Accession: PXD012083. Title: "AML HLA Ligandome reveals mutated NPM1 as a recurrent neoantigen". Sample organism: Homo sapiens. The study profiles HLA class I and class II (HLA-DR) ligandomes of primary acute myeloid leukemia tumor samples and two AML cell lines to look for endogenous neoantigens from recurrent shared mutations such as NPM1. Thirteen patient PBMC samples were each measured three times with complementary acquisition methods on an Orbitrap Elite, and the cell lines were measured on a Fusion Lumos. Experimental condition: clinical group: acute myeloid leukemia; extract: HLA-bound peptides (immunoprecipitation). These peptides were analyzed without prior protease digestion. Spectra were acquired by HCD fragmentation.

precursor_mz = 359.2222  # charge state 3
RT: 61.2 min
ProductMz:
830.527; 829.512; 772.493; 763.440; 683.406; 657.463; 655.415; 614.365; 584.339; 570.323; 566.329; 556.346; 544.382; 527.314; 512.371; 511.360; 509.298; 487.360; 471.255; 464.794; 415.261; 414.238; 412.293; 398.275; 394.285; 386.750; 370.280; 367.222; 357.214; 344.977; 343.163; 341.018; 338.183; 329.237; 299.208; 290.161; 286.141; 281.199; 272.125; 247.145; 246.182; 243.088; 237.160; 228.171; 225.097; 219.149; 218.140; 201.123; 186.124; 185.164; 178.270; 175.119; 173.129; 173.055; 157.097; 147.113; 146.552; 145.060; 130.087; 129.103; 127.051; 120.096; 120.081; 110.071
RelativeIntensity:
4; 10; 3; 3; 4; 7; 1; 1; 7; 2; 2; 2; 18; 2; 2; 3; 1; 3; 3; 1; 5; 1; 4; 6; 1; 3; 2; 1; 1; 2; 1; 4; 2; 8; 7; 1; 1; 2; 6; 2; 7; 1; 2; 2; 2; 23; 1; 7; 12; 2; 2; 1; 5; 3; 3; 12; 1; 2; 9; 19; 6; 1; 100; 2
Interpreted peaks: y1 +K 147.113, y2 +V 246.182, y4 +KI 487.360, y5 +G 544.382, y6 +L 657.463, y6++ 329.237, y7 +D 772.493, y7++ 386.750, y8 +G 829.512, y8++ 415.261, y9++ +V 464.794, b2 +FV 247.145, y1-H2O 129.103, y1-NH3 130.087, y2-H2O 228.171, a2 219.149, internal GD-CO 145.060, internal VG 157.097, internal GD 173.055, internal GK 186.124, internal VGD 272.125, internal GDL 286.141, internal LGK 299.208, internal GDLG 343.163, internal GKIV 398.275, internal LGKI 412.293, internal DLGK 414.238, imm F 120.081
Sequence: FVGDLGKIVK, firm
Modified residues: none | Error: +1.0 ppm | Intensity explained: 76% | Bond coverage: 8 of 9 | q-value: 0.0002 | Taxon: Homo sapiens | Neutral mass: 1074.645 Da | Stretches of unproven order: K7-I8